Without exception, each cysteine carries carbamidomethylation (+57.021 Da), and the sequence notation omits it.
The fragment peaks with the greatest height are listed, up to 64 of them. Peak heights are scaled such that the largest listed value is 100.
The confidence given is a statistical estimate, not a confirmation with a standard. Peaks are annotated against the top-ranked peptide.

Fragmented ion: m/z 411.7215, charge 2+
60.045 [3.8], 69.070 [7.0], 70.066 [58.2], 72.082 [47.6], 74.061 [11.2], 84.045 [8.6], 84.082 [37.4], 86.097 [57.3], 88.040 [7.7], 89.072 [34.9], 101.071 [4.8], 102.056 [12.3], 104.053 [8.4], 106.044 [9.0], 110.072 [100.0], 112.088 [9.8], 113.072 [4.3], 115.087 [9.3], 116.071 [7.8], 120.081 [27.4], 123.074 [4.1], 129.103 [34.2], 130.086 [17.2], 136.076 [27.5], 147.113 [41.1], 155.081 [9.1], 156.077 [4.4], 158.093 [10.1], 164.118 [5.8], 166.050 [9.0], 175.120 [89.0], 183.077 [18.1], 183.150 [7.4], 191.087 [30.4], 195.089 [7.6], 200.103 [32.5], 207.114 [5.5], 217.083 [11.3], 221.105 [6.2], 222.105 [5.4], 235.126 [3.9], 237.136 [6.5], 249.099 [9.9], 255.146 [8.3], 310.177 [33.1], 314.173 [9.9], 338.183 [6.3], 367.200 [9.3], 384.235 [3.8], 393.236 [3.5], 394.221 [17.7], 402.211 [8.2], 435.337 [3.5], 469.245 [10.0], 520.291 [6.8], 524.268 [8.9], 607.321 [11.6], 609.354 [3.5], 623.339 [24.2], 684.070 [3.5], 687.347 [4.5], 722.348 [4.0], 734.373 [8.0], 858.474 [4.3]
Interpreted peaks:
- 147.113: y1
- 310.177: y2
- 524.268: y4
- 623.339: y5
- 200.103: b2
- 129.103: y1-H2O
- 130.086: y1-NH3
- 734.373: y6-NH3
- 367.200: y6-H2O^2+
- 183.077: b2-NH3
- 314.173: internal VDV
- 72.082: immonium V
- 84.045: immonium Q-NH3
- 84.082: immonium K-NH3
- 88.040: immonium D
- 101.071: immonium Q
- 136.076: immonium Y
Best match: AQVDVYK
Probability: 85%
Other contenders: n/a
Formula: C37H59N9O12; Intensity explained: 35%; Bonds covered: 4 of 6; Measured neutral mass: 821.428 Da; Order not fixed by the main ion series: A1-Q2, D4-V5

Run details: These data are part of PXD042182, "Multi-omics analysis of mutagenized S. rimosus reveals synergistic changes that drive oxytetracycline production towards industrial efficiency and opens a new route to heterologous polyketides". Species of origin: Streptomyces rimosus subsp. rimosus. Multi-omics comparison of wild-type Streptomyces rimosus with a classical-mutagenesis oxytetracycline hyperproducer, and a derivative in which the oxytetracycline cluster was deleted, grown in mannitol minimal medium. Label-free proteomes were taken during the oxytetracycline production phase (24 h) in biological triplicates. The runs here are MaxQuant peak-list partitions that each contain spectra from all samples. Recorded for this sample: material: cells. Enzyme used for proteolysis: trypsin. Analysis was carried out on Q Exactive HF. Fragment peaks have been charge-reduced to 1+ wherever their charge could be determined.